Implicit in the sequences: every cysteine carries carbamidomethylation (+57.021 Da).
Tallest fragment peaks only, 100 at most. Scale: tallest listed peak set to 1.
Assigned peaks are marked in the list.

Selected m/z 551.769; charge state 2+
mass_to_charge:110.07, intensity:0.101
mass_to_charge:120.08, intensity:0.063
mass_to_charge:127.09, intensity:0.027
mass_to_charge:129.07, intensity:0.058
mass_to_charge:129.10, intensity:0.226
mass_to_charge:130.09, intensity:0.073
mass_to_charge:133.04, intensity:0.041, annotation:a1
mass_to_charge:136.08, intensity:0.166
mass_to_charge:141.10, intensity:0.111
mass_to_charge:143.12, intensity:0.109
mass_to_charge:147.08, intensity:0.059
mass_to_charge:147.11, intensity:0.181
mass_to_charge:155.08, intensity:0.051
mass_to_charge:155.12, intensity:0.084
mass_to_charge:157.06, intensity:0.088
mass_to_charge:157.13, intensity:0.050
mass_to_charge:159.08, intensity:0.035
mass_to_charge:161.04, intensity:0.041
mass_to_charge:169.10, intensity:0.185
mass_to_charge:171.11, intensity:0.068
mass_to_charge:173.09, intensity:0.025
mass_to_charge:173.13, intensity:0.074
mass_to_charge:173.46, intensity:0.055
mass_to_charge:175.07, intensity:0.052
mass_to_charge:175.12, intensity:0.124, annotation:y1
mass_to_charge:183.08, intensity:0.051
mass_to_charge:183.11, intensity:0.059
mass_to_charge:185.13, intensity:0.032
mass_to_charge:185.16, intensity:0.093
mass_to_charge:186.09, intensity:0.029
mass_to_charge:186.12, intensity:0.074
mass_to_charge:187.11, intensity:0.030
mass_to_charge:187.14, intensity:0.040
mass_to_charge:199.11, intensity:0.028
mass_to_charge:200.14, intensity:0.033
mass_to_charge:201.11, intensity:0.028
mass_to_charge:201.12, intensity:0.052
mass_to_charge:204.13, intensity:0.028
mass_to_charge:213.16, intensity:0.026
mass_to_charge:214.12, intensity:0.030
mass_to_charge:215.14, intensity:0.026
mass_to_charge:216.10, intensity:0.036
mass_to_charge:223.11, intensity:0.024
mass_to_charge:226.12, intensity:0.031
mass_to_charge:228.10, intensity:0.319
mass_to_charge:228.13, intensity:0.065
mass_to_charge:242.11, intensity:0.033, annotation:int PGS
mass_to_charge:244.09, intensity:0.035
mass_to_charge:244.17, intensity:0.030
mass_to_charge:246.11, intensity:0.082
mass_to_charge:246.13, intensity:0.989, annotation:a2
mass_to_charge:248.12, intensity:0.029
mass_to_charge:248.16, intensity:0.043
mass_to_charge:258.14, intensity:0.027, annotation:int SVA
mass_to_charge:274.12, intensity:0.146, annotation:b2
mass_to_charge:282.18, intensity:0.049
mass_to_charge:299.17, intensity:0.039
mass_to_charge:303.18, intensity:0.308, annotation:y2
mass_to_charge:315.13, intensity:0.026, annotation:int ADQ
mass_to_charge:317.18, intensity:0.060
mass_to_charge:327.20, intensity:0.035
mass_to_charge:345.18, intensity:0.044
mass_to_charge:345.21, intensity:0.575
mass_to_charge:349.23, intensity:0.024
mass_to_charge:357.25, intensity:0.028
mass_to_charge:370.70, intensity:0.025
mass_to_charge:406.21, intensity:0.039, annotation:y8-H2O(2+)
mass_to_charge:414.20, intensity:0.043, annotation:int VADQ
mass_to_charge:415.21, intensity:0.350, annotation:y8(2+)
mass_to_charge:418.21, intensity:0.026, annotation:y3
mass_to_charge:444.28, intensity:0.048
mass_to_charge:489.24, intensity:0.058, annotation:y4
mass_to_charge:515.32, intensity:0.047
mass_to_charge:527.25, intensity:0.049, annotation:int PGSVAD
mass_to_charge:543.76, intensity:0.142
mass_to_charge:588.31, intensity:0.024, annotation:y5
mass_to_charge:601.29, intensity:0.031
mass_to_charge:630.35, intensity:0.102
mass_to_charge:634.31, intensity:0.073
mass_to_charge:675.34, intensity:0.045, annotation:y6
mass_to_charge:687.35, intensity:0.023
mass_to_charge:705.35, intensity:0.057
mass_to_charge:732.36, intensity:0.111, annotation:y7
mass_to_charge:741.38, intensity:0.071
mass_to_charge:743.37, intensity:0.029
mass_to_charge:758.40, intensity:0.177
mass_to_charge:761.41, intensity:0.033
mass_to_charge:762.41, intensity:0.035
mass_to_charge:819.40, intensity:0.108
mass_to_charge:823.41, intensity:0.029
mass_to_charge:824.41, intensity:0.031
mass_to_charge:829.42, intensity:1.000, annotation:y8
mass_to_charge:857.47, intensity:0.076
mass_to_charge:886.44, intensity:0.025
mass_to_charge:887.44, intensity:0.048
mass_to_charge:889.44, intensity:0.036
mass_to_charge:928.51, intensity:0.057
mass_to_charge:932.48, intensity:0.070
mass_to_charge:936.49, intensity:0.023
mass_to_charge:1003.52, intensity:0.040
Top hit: CIPGSVADQR
Confidence in the match: secure
Modified residues: only the fixed ones
Intensity explained: 38%
Bonds covered: 8 of 9
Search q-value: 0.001
Termini: one end was not made by the enzyme
Order not fixed by the main ion series: C1-I2

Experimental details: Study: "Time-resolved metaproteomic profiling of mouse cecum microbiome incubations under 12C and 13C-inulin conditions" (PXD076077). The proteins underwent trypsin digestion. The measurements used Orbitrap Fusion as the mass spectrometer and HCD for fragmentation.